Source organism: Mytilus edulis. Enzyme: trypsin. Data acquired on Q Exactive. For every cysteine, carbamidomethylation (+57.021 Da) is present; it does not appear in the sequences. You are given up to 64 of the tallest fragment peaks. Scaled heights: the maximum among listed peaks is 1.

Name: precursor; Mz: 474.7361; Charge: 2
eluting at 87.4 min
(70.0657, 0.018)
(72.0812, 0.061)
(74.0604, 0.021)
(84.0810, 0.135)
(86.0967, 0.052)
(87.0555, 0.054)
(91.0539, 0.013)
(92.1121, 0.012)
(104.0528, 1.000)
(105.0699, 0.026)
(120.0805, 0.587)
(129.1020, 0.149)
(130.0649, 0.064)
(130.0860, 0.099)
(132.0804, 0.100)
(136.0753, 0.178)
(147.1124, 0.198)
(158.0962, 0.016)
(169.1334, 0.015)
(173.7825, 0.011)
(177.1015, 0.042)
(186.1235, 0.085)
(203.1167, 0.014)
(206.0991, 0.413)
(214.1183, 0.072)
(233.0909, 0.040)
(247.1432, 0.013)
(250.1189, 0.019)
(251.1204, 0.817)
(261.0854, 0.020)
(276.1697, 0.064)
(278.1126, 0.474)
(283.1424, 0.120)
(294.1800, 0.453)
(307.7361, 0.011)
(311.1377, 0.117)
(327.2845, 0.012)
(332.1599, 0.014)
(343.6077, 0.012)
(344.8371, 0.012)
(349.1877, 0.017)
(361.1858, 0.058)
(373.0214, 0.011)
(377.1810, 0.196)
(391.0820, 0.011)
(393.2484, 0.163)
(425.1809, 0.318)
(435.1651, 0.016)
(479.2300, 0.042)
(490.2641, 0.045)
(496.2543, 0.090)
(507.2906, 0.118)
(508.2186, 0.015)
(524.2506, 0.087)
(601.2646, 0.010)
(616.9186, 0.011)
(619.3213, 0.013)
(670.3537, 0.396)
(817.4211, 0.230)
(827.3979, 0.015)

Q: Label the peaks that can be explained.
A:
* 72.0812 = Imm-V
* 84.0810 = Imm-K-NH3
* 87.0555 = Imm-N
* 104.0528 = Imm-M
* 120.0805 = Imm-F
* 129.1020 = y1-H2O
* 130.0860 = y1-NH3
* 136.0753 = Imm-Y
* 147.1124 = y1
* 186.1235 = internal-NV-CO
* 214.1183 = internal-NV
* 247.1432 = internal-VF
* 250.1189 = internal-YN-CO
* 251.1204 = a2
* 276.1697 = y2-H2O
* 278.1126 = internal-YN
* 283.1424 = internal-FY-CO
* 294.1800 = y2
* 311.1377 = internal-FY
* 361.1858 = internal-NVF
* 377.1810 = internal-YNV
* 393.2484 = y3
* 425.1809 = internal-FYN
* 490.2641 = y4-NH3
* 507.2906 = y4
* 524.2506 = internal-FYNV
* 670.3537 = y5
* 817.4211 = y6

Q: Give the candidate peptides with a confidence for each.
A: MFYNVFK
Estimated confidence: 99%

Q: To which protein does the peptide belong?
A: F-ATPase gamma subunit (MEDL_4040, A0A8S3PYB2), residues 161 to 167.